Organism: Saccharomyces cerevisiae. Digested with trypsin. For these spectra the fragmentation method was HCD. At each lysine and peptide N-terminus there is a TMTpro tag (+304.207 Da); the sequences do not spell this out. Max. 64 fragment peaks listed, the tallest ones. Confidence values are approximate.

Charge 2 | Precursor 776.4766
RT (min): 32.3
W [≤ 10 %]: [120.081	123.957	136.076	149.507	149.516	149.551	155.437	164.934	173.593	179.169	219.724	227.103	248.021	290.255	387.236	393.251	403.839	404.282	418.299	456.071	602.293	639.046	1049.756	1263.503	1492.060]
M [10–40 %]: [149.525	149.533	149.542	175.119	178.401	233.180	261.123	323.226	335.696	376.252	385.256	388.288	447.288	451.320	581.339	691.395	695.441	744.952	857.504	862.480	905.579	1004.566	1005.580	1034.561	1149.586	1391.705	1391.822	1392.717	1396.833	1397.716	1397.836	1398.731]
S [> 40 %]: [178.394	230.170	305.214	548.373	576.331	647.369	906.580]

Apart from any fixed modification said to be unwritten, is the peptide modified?
None to report.

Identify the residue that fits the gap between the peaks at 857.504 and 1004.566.
The match is phenylalanine (F): gap 147.062, residue mass 147.068.

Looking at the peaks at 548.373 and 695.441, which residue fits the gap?
Difference 147.068, in line with phenylalanine (F) (residue mass 147.068).

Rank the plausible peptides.
AAEAPIFPK, secure

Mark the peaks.
451.320: y1, 548.373: y2, 695.441: y3, 905.579: y5, 376.252: b1, 447.288: b2, 576.331: b3, 647.369: b4, 857.504: b6, 1004.566: b7, 120.081: imm F, 305.214: tag ion